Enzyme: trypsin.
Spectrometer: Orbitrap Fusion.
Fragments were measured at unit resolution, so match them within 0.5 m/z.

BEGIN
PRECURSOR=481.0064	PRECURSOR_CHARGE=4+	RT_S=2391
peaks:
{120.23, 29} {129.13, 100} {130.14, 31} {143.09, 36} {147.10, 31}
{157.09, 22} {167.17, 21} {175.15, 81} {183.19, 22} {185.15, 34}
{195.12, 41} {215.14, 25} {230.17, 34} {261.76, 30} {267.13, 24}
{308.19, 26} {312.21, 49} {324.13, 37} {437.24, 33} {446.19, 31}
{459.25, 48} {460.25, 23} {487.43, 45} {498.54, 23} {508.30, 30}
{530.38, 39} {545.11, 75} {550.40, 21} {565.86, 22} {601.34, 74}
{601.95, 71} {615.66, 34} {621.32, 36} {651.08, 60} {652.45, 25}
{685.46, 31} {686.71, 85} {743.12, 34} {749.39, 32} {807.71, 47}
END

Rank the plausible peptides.
* IGHEIAVIDRDATAFHR - 0.99

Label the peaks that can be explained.
175.15: y1, 312.21: y2, 459.25: y3, 230.17: y3++, 530.38: y4, 487.43: y8++, 545.11: y9++, 601.34: y10++, 651.08: y11++, 686.71: y12++, 743.12: y13++, 807.71: y14++, 308.19: b3, 437.24: b4, 550.40: b5, 621.32: b6, 157.09: y1-H2O, 143.09: a2, 120.23: imm. F

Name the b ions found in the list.
b3, b4, b5 and b6.